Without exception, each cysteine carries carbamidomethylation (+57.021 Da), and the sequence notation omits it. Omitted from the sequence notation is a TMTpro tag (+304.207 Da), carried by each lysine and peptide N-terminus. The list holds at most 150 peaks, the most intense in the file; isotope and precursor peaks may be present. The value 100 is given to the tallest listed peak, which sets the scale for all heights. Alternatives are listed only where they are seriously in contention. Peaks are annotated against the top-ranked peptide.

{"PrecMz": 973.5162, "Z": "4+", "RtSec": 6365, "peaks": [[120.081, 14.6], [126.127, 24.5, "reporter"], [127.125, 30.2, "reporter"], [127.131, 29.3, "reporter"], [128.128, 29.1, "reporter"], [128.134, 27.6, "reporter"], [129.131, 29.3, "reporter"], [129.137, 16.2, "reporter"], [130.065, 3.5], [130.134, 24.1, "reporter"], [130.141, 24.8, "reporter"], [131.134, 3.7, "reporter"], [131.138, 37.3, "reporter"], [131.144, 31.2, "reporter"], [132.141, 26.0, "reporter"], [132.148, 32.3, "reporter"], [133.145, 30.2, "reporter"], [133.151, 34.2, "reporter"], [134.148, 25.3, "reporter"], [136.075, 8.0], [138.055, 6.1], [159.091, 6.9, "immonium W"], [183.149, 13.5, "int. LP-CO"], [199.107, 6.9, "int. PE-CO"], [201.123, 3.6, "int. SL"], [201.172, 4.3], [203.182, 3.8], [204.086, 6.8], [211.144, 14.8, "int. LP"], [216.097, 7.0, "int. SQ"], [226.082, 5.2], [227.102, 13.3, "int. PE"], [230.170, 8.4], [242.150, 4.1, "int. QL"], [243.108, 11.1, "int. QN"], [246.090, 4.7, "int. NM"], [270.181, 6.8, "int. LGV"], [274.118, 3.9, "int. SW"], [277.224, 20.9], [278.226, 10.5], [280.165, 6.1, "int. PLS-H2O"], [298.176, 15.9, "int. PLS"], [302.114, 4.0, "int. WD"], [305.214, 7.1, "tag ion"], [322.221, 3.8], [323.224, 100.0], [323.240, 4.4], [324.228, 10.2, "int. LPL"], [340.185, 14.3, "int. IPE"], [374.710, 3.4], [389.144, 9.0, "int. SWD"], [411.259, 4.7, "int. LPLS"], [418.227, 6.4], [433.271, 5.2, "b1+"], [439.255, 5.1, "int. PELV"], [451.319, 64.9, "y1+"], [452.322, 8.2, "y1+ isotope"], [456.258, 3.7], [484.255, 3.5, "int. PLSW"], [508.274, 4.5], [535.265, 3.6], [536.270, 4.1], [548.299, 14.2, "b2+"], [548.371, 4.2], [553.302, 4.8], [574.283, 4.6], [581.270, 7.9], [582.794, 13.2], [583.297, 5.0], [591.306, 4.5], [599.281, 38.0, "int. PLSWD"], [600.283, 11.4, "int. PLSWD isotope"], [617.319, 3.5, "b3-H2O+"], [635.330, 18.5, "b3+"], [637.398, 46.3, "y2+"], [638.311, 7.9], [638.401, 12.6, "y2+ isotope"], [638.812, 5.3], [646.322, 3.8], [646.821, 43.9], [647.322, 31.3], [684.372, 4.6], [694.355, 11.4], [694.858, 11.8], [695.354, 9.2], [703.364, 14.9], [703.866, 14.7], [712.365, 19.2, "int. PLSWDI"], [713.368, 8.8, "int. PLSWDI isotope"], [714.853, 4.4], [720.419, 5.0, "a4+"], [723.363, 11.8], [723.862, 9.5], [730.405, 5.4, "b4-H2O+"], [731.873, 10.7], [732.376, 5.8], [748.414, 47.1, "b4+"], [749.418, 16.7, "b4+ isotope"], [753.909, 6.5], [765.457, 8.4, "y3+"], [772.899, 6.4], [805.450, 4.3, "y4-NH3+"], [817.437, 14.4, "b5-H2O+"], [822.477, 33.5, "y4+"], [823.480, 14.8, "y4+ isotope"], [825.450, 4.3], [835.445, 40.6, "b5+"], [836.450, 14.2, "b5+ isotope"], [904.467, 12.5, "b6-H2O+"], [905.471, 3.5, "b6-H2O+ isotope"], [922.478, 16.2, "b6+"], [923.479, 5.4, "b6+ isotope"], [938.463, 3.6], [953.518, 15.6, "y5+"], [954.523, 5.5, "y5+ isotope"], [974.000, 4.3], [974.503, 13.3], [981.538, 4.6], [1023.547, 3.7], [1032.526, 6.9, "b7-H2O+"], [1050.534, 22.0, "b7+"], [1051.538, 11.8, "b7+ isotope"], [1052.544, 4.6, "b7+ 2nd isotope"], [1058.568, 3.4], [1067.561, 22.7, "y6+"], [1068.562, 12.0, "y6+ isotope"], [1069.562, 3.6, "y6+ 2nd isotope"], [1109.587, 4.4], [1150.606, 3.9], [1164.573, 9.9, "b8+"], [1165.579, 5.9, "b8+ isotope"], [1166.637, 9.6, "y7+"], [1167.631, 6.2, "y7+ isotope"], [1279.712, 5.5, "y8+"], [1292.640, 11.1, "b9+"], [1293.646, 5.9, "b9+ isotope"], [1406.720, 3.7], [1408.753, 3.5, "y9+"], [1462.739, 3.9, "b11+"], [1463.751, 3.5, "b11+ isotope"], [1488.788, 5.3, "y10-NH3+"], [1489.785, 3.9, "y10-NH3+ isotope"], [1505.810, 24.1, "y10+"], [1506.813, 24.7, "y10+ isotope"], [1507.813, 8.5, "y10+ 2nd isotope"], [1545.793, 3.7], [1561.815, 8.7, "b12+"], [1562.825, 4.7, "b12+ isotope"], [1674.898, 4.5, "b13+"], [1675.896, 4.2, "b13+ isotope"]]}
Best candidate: QDSLSSQNQLGVLPLSWDIPELVNMGQWK
ID confidence: confident, 99%
Modifications: only the fixed ones
Formula: C162[13C]14H278N40[15N]4O52S
Calculated monoisotopic mass: 3890.0534 Da
Mass error: -4.5 ppm
Share of listed intensity explained: 72%
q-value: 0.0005
Species: Homo sapiens
Measured neutral mass: 3890.036 Da
Residues whose order the peaks leave open: L10-G11, P14-I19

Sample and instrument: Origin (species): Homo sapiens. For digestion, trypsin was used. The instrument was Orbitrap Exploris 480, and the fragmentation method was HCD.